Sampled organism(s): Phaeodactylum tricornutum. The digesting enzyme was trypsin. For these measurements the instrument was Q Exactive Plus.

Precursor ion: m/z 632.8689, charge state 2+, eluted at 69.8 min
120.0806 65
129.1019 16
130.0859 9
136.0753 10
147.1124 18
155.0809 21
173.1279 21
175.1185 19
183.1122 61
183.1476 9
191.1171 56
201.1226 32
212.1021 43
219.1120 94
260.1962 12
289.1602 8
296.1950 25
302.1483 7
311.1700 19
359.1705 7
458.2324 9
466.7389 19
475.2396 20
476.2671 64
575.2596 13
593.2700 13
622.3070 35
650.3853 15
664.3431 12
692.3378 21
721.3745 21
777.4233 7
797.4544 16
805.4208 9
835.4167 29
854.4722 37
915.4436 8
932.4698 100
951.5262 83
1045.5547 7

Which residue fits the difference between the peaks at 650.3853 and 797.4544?
gap=147.0691; residue=phenylalanine (F); residue mass=147.0684

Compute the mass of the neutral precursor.
In daltons, 1263.723, from (m/z − 1.00728) × 2.

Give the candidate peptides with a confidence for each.
VTLPGFGSFVLK (prob. 99%)

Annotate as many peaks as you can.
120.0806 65 imm. F
129.1019 16 y1-H2O
130.0859 9 y1-NH3
136.0753 10 none
147.1124 18 y1
155.0809 21 internal PG
173.1279 21 a2
175.1185 19 none
183.1122 61 b2-H2O
183.1476 9 none
191.1171 56 none
201.1226 32 b2
212.1021 43 none
219.1120 94 none
260.1962 12 y2
289.1602 8 none
296.1950 25 b3-H2O
302.1483 7 internal PGF
311.1700 19 none
359.1705 7 internal PGFG
458.2324 9 none
466.7389 19 none
475.2396 20 none
476.2671 64 y9^2
575.2596 13 none
593.2700 13 internal PGFGSF
622.3070 35 none
650.3853 15 y6
664.3431 12 none
692.3378 21 none
721.3745 21 none
777.4233 7 none
797.4544 16 y7
805.4208 9 none
835.4167 29 none
854.4722 37 y8
915.4436 8 none
932.4698 100 none
951.5262 83 y9
1045.5547 7 none
Probably co-isolated: FALPNVFWNR (2+), giving y1 175.1185, b2 219.1120, y2 289.1602, y3 475.2396, y4 622.3070, y5 721.3745, y6 835.4167, y7 932.4698, y8 1045.5547